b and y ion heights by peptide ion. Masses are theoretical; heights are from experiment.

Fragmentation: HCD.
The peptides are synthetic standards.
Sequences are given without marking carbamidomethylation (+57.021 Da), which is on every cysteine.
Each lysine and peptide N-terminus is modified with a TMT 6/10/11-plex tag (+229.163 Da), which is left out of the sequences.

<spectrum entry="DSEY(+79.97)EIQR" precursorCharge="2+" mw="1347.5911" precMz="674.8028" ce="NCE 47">
<peaks>
<p x="175.119" abundance="1000" ann="y1"/>
<p x="303.178" abundance="250" ann="y2"/>
<p x="345.197" abundance="550" ann="b1"/>
<p x="416.262" abundance="230" ann="y3"/>
<p x="432.229" abundance="200" ann="b2"/>
<p x="545.304" abundance="40" ann="y4"/>
<p x="561.272" abundance="730" ann="b3"/>
<p x="788.334" abundance="40" ann="y5"/>
<p x="804.301" abundance="230" ann="b4"/>
<p x="933.344" abundance="140" ann="b5"/>
<p x="1004.408" abundance="70" ann="y7"/>
</peaks>
</spectrum>

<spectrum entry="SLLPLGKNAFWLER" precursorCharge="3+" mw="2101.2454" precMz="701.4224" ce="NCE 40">
<peaks>
<p x="175.119" abundance="790" ann="y1"/>
<p x="304.162" abundance="70" ann="y2"/>
<p x="317.202" abundance="620" ann="b1"/>
<p x="417.246" abundance="80" ann="y3"/>
<p x="430.286" abundance="940" ann="b2"/>
<p x="543.370" abundance="1000" ann="b3"/>
<p x="584.397" abundance="90" ann="b7++"/>
<p x="603.325" abundance="100" ann="y4"/>
<p x="640.423" abundance="30" ann="b4"/>
<p x="641.418" abundance="200" ann="b8++"/>
<p x="646.869" abundance="20" ann="y8++"/>
<p x="675.380" abundance="90" ann="y9++"/>
<p x="676.937" abundance="280" ann="b9++"/>
<p x="731.922" abundance="40" ann="y10++"/>
<p x="753.507" abundance="90" ann="b5"/>
<p x="780.448" abundance="470" ann="y11++"/>
<p x="810.529" abundance="100" ann="b6"/>
<p x="821.430" abundance="90" ann="y6"/>
<p x="836.990" abundance="110" ann="y12++"/>
<p x="843.511" abundance="80" ann="b11++"/>
<p x="893.532" abundance="40" ann="y13++"/>
<p x="900.053" abundance="20" ann="b12++"/>
<p x="935.473" abundance="120" ann="y7"/>
<p x="964.574" abundance="70" ann="b13++"/>
<p x="1292.731" abundance="20" ann="y8"/>
<p x="1349.753" abundance="80" ann="y9"/>
<p x="1462.837" abundance="30" ann="y10"/>
<p x="1559.890" abundance="180" ann="y11"/>
</peaks>
</spectrum>

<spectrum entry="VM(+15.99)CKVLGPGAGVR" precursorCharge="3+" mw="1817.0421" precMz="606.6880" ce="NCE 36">
<peaks>
<p x="175.119" abundance="1000" ann="y1"/>
<p x="274.187" abundance="26" ann="y2"/>
<p x="278.664" abundance="26" ann="y6++"/>
<p x="329.239" abundance="436" ann="b1"/>
<p x="331.209" abundance="51" ann="y3"/>
<p x="402.246" abundance="51" ann="y4"/>
<p x="459.267" abundance="51" ann="y5"/>
<p x="476.274" abundance="26" ann="b2"/>
<p x="497.285" abundance="179" ann="b4++"/>
<p x="546.819" abundance="256" ann="b5++"/>
<p x="556.320" abundance="282" ann="y6"/>
<p x="591.880" abundance="282" ann="y10++"/>
<p x="603.361" abundance="333" ann="b6++"/>
<p x="613.342" abundance="692" ann="y7"/>
<p x="631.872" abundance="282" ann="b7++"/>
<p x="671.895" abundance="256" ann="y11++"/>
<p x="708.909" abundance="154" ann="b9++"/>
<p x="726.426" abundance="513" ann="y8"/>
<p x="744.428" abundance="179" ann="b10++"/>
<p x="745.413" abundance="205" ann="y12++"/>
<p x="772.938" abundance="385" ann="b11++"/>
<p x="822.472" abundance="154" ann="b12++"/>
<p x="825.494" abundance="256" ann="y9"/>
</peaks>
</spectrum>

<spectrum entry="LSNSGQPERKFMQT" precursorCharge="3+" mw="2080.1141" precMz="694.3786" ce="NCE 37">
<peaks>
<p x="120.066" abundance="139" ann="y1"/>
<p x="248.124" abundance="83" ann="y2"/>
<p x="343.254" abundance="694" ann="b1"/>
<p x="430.286" abundance="306" ann="b2"/>
<p x="520.300" abundance="417" ann="y6++"/>
<p x="544.329" abundance="389" ann="b3"/>
<p x="599.823" abundance="139" ann="b9++"/>
<p x="631.361" abundance="361" ann="b4"/>
<p x="633.347" abundance="194" ann="y8++"/>
<p x="725.887" abundance="139" ann="y10++"/>
<p x="769.403" abundance="167" ann="y11++"/>
<p x="816.441" abundance="1000" ann="b6"/>
<p x="826.425" abundance="83" ann="y12++"/>
<p x="869.941" abundance="417" ann="y13++"/>
<p x="883.491" abundance="222" ann="y5"/>
<p x="913.494" abundance="278" ann="b7"/>
<p x="1042.537" abundance="111" ann="b8"/>
<p x="1265.687" abundance="139" ann="y8"/>
</peaks>
</spectrum>

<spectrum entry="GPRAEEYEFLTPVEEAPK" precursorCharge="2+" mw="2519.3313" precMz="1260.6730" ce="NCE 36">
<peaks>
<p x="376.276" abundance="180" ann="y1"/>
<p x="473.328" abundance="1000" ann="y2"/>
<p x="540.346" abundance="40" ann="b3"/>
<p x="544.366" abundance="250" ann="y3"/>
<p x="654.825" abundance="60" ann="b9++"/>
<p x="673.408" abundance="90" ann="y4"/>
<p x="711.367" abundance="60" ann="b10++"/>
<p x="740.425" abundance="60" ann="b5"/>
<p x="761.891" abundance="70" ann="b11++"/>
<p x="802.451" abundance="80" ann="y5"/>
<p x="869.468" abundance="60" ann="b6"/>
<p x="924.472" abundance="20" ann="b14++"/>
<p x="988.994" abundance="40" ann="b15++"/>
<p x="998.572" abundance="140" ann="y7"/>
<p x="1024.512" abundance="20" ann="b16++"/>
<p x="1099.620" abundance="40" ann="y8"/>
<p x="1161.574" abundance="50" ann="b8"/>
<p x="1308.642" abundance="20" ann="b9"/>
<p x="1421.726" abundance="30" ann="b10"/>
<p x="1522.774" abundance="20" ann="b11"/>
</peaks>
</spectrum>

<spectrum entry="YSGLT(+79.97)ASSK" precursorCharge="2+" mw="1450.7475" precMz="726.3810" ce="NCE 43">
<peaks>
<p x="376.276" abundance="740" ann="y1"/>
<p x="393.234" abundance="1000" ann="b1"/>
<p x="463.308" abundance="530" ann="y2"/>
<p x="480.266" abundance="580" ann="b2"/>
<p x="537.287" abundance="820" ann="b3"/>
<p x="550.340" abundance="520" ann="y3"/>
<p x="621.377" abundance="700" ann="y4"/>
<p x="650.371" abundance="350" ann="b4"/>
</peaks>
</spectrum>

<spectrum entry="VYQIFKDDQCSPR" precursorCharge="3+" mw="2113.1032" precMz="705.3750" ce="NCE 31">
<peaks>
<p x="175.119" abundance="155" ann="y1"/>
<p x="272.172" abundance="82" ann="y2"/>
<p x="329.239" abundance="289" ann="b1"/>
<p x="359.204" abundance="41" ann="y3"/>
<p x="492.302" abundance="82" ann="b2"/>
<p x="519.234" abundance="41" ann="y4"/>
<p x="619.389" abundance="144" ann="b6++"/>
<p x="620.361" abundance="186" ann="b3"/>
<p x="647.293" abundance="670" ann="y5"/>
<p x="676.903" abundance="495" ann="b7++"/>
<p x="691.340" abundance="217" ann="y9++"/>
<p x="733.445" abundance="103" ann="b4"/>
<p x="734.416" abundance="1000" ann="b8++"/>
<p x="747.882" abundance="72" ann="y10++"/>
<p x="762.320" abundance="340" ann="y6"/>
<p x="798.445" abundance="144" ann="b9++"/>
<p x="811.912" abundance="93" ann="y11++"/>
<p x="877.347" abundance="62" ann="y7"/>
<p x="878.461" abundance="124" ann="b10++"/>
<p x="880.513" abundance="41" ann="b5"/>
<p x="893.443" abundance="526" ann="y12++"/>
<p x="921.977" abundance="227" ann="b11++"/>
<p x="970.503" abundance="186" ann="b12++"/>
</peaks>
</spectrum>

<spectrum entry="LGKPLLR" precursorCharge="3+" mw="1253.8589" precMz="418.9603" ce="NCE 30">
<peaks>
<p x="175.119" abundance="730" ann="y1"/>
<p x="288.203" abundance="20" ann="y2"/>
<p x="343.254" abundance="60" ann="b1"/>
<p x="379.270" abundance="650" ann="b3++"/>
<p x="400.276" abundance="40" ann="b2"/>
<p x="401.287" abundance="20" ann="y3"/>
<p x="427.797" abundance="50" ann="b4++"/>
<p x="428.303" abundance="40" ann="y5++"/>
<p x="456.813" abundance="210" ann="y6++"/>
<p x="484.339" abundance="1000" ann="b5++"/>
<p x="498.340" abundance="130" ann="y4"/>
<p x="540.881" abundance="660" ann="b6++"/>
<p x="912.619" abundance="20" ann="y6"/>
</peaks>
</spectrum>

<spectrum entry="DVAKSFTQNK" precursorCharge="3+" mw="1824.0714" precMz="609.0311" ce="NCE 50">
<peaks>
<p x="345.197" abundance="1000" ann="b1"/>
<p x="376.276" abundance="250" ann="y1"/>
<p x="436.784" abundance="40" ann="b4++"/>
<p x="444.266" abundance="290" ann="b2"/>
<p x="480.300" abundance="40" ann="b5++"/>
<p x="490.319" abundance="130" ann="y2"/>
<p x="515.303" abundance="240" ann="b3"/>
<p x="553.834" abundance="10" ann="b6++"/>
<p x="604.358" abundance="10" ann="b7++"/>
<p x="618.377" abundance="70" ann="y3"/>
<p x="719.425" abundance="50" ann="y4"/>
<p x="866.493" abundance="20" ann="y5"/>
<p x="872.561" abundance="10" ann="b4"/>
<p x="953.525" abundance="30" ann="y6"/>
<p x="959.593" abundance="10" ann="b5"/>
</peaks>
</spectrum>

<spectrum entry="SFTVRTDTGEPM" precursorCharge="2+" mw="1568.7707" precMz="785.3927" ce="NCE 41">
<peaks>
<p x="150.058" abundance="90" ann="y1"/>
<p x="247.111" abundance="1000" ann="y2"/>
<p x="317.202" abundance="220" ann="b1"/>
<p x="461.271" abundance="30" ann="b6++"/>
<p x="464.271" abundance="170" ann="b2"/>
<p x="518.785" abundance="500" ann="b7++"/>
<p x="565.318" abundance="350" ann="b3"/>
<p x="569.309" abundance="30" ann="b8++"/>
<p x="597.819" abundance="100" ann="b9++"/>
<p x="662.341" abundance="190" ann="b10++"/>
<p x="664.387" abundance="240" ann="b4"/>
<p x="710.867" abundance="40" ann="b11++"/>
<p x="906.399" abundance="10" ann="y8"/>
<p x="1005.467" abundance="30" ann="y9"/>
<p x="1036.562" abundance="50" ann="b7"/>
<p x="1106.515" abundance="30" ann="y10"/>
<p x="1253.583" abundance="30" ann="y11"/>
<p x="1323.674" abundance="30" ann="b10"/>
</peaks>
</spectrum>

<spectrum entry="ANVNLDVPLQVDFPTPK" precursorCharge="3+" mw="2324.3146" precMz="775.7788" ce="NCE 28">
<peaks>
<p x="237.168" abundance="20" ann="y2++"/>
<p x="336.218" abundance="90" ann="y4++"/>
<p x="376.276" abundance="30" ann="y1"/>
<p x="409.752" abundance="70" ann="y5++"/>
<p x="473.328" abundance="430" ann="y2"/>
<p x="514.319" abundance="30" ann="b3"/>
<p x="574.376" abundance="60" ann="y3"/>
<p x="580.829" abundance="10" ann="y8++"/>
<p x="628.362" abundance="40" ann="b4"/>
<p x="671.429" abundance="760" ann="y4"/>
<p x="685.898" abundance="100" ann="y10++"/>
<p x="741.446" abundance="40" ann="b5"/>
<p x="818.497" abundance="140" ann="y5"/>
<p x="856.473" abundance="340" ann="b6"/>
<p x="933.524" abundance="220" ann="y6"/>
<p x="955.541" abundance="1000" ann="b7"/>
<p x="1032.593" abundance="100" ann="y7"/>
<p x="1160.651" abundance="20" ann="y8"/>
<p x="1165.678" abundance="70" ann="b9"/>
<p x="1273.735" abundance="10" ann="y9"/>
<p x="1293.736" abundance="40" ann="b10"/>
<p x="1370.788" abundance="30" ann="y10"/>
<p x="1507.832" abundance="30" ann="b12"/>
<p x="1654.900" abundance="20" ann="b13"/>
</peaks>
</spectrum>

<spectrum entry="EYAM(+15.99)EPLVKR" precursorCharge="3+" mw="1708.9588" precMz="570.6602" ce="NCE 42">
<peaks>
<p x="175.119" abundance="420" ann="y1"/>
<p x="266.692" abundance="20" ann="y2++"/>
<p x="316.226" abundance="30" ann="y3++"/>
<p x="359.213" abundance="270" ann="b1"/>
<p x="421.295" abundance="1000" ann="y5++"/>
<p x="485.816" abundance="50" ann="y6++"/>
<p x="522.276" abundance="250" ann="b2"/>
<p x="532.377" abundance="40" ann="y2"/>
<p x="593.313" abundance="430" ann="b3"/>
<p x="631.445" abundance="40" ann="y3"/>
<p x="740.349" abundance="60" ann="b4"/>
<p x="841.582" abundance="140" ann="y5"/>
<p x="869.391" abundance="50" ann="b5"/>
<p x="970.625" abundance="40" ann="y6"/>
</peaks>
</spectrum>

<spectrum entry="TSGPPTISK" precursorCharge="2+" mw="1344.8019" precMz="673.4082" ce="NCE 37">
<peaks>
<p x="331.218" abundance="800" ann="b1"/>
<p x="376.276" abundance="780" ann="y1"/>
<p x="418.250" abundance="650" ann="b2"/>
<p x="436.276" abundance="410" ann="y6++"/>
<p x="463.308" abundance="970" ann="y2"/>
<p x="475.271" abundance="1000" ann="b3"/>
<p x="572.324" abundance="220" ann="b4"/>
<p x="576.392" abundance="300" ann="y3"/>
<p x="677.440" abundance="180" ann="y4"/>
<p x="770.425" abundance="380" ann="b6"/>
<p x="774.492" abundance="470" ann="y5"/>
<p x="871.545" abundance="870" ann="y6"/>
<p x="883.509" abundance="360" ann="b7"/>
<p x="928.567" abundance="420" ann="y7"/>
<p x="970.541" abundance="150" ann="b8"/>
<p x="1015.599" abundance="480" ann="y8"/>
</peaks>
</spectrum>

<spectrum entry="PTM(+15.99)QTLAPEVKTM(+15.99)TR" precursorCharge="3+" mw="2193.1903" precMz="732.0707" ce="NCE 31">
<peaks>
<p x="175.119" abundance="349" ann="y1"/>
<p x="276.167" abundance="70" ann="y2"/>
<p x="428.271" abundance="128" ann="b2"/>
<p x="490.792" abundance="256" ann="y6++"/>
<p x="524.250" abundance="58" ann="y4"/>
<p x="575.306" abundance="105" ann="b3"/>
<p x="603.839" abundance="570" ann="y8++"/>
<p x="639.358" abundance="267" ann="y9++"/>
<p x="695.900" abundance="140" ann="y10++"/>
<p x="703.365" abundance="151" ann="b4"/>
<p x="746.424" abundance="105" ann="y11++"/>
<p x="804.412" abundance="221" ann="b5"/>
<p x="810.453" abundance="140" ann="y12++"/>
<p x="835.981" abundance="81" ann="b11++"/>
<p x="883.971" abundance="105" ann="y13++"/>
<p x="917.496" abundance="256" ann="b6"/>
<p x="934.495" abundance="105" ann="y14++"/>
<p x="980.576" abundance="58" ann="y6"/>
<p x="988.534" abundance="1000" ann="b7"/>
<p x="1010.547" abundance="151" ann="b14++"/>
<p x="1206.671" abundance="512" ann="y8"/>
<p x="1277.708" abundance="140" ann="y9"/>
</peaks>
</spectrum>